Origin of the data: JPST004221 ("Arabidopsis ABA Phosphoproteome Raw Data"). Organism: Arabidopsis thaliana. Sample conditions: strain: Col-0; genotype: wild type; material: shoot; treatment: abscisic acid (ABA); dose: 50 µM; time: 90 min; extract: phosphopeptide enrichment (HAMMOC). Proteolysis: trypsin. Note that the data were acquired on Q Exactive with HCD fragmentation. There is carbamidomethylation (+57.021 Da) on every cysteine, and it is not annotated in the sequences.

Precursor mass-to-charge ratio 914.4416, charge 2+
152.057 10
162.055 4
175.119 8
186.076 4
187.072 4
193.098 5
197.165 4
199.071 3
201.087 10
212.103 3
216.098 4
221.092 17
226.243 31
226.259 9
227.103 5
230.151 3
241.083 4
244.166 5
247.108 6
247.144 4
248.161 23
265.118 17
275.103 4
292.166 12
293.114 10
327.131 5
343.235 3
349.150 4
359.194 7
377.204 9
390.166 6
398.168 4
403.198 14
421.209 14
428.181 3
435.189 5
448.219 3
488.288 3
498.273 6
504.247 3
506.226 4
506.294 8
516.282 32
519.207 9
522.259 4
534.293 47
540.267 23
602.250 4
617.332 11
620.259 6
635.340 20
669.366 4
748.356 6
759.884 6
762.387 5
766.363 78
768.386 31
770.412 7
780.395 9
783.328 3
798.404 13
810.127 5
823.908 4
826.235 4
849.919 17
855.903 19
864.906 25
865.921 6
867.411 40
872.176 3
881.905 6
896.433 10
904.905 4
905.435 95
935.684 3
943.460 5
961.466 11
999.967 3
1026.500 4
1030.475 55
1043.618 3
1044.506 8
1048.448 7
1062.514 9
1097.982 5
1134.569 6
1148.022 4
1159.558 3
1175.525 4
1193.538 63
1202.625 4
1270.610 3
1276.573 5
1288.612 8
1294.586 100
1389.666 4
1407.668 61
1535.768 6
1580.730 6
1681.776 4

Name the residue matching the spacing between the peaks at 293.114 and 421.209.
The gap amounts to 128.095; the matching residue is lysine (K) at residue mass 128.095.

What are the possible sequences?
EYKLTYYTPEYETK - 99%

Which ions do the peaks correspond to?
int(PE) at 227.103; y2-H2O at 230.151; y2 at 248.161; a2 at 265.118; b2-H2O at 275.103; int(YK) at 292.166; b2 at 293.114; int(KLT) at 343.235; y3-H2O at 359.194; y3 at 377.204; int(PEY) at 390.166; b3-H2O at 403.198; b3 at 421.209; int(TYY) at 428.181; a4 at 506.294; b4-H2O at 516.282; int(PEYE) at 519.207; y4-H2O at 522.259; b4 at 534.293; y4 at 540.267; b5-H2O at 617.332; int(PEYET) at 620.259; b5 at 635.340; y6-H2O at 748.356; y6 at 766.363; y12²⁺ at 768.386; a6 at 770.412; b6-H2O at 780.395; b6 at 798.404; y13²⁺ at 849.919; y7 at 867.411; precursor-H2O²⁺ at 905.435; b7-H2O at 943.460; b7 at 961.466; y8 at 1030.475; b8-H2O at 1044.506; b8 at 1062.514; y9-H2O at 1175.525; y9 at 1193.538; b10-H2O at 1270.610; y10-H2O at 1276.573; b10 at 1288.612; y10 at 1294.586; y11-H2O at 1389.666; y11 at 1407.668; y12 at 1535.768; b12 at 1580.730; b13 at 1681.776

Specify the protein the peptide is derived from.
Ribulose bisphosphate carboxylase large chain (rbcL, O03042), residues 19 to 32 (shared; other genes: 1).

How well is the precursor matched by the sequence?
Error +3.9 ppm vs. calculated m/z 914.4380.

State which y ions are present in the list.
y2, y3, y4, y6, y7, y8, y9, y10, y11, y12 and y13.

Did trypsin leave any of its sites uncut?
1 found, after K3.